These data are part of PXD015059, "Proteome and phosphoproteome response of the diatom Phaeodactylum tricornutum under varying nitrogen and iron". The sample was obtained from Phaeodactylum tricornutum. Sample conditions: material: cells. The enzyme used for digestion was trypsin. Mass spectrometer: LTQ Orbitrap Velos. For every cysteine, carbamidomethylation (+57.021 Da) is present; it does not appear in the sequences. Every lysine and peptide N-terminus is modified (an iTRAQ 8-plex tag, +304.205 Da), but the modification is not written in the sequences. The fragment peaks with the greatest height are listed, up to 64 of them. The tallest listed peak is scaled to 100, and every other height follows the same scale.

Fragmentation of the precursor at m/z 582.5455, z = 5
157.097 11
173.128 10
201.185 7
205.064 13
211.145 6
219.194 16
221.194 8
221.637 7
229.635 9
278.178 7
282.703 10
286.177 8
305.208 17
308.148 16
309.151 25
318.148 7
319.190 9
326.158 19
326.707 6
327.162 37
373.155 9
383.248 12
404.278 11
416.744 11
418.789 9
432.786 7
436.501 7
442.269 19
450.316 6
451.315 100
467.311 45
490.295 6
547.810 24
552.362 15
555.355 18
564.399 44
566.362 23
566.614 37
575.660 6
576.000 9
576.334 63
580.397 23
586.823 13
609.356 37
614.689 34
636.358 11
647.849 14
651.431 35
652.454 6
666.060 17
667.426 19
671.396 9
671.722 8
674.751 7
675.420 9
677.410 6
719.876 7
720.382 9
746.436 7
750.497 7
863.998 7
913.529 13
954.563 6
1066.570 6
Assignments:
- 211.145: int(LP)
- 221.637: b1²⁺
- 278.178: b2²⁺
- 282.703: y2²⁺
- 326.707: b3²⁺
- 383.248: b4²⁺
- 432.786: b5²⁺
- 442.269: b1
- 451.315: y1
- 490.295: b6²⁺
- 547.810: b7²⁺
- 555.355: b2
- 564.399: y2
- 576.334: b10³⁺
- 609.356: b11³⁺
- 647.849: b9²⁺
- 651.431: y3
- 666.060: b13³⁺
- 750.497: y4
- 863.998: b10²⁺
- 913.529: y5
Sequences that fit:
#1 HLPIVDDAEKVIGM[Dioxidation]VSIK: moderate, 80%
#2 anything else: very low, 20%